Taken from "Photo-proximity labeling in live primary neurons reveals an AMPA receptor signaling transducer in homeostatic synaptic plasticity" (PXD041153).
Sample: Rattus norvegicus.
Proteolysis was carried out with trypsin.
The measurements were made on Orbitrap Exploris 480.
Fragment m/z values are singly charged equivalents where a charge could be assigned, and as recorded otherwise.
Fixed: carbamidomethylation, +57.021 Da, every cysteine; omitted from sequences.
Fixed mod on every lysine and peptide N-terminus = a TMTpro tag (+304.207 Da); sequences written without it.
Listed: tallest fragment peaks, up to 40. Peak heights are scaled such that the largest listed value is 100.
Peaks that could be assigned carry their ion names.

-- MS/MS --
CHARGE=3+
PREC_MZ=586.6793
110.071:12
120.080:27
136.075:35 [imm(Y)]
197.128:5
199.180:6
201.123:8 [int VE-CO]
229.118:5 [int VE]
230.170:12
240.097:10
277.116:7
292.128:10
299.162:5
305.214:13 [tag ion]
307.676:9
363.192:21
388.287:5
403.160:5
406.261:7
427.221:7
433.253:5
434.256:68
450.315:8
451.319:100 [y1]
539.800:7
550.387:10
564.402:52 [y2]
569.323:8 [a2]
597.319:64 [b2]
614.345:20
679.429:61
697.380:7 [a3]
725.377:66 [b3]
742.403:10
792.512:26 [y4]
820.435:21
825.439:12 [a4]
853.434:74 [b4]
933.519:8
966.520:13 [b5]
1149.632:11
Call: YEQQIVELK, 0.98
Mods: only the fixed ones
Matched intensity: 56%
Backbone bonds with an ion: 6 of 8
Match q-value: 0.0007
Source protein: Centrosomal protein 112 (Cep112, D4ABV2)
Location: 732-740
Taxon: Rattus norvegicus
Observed mass: 1757.016 Da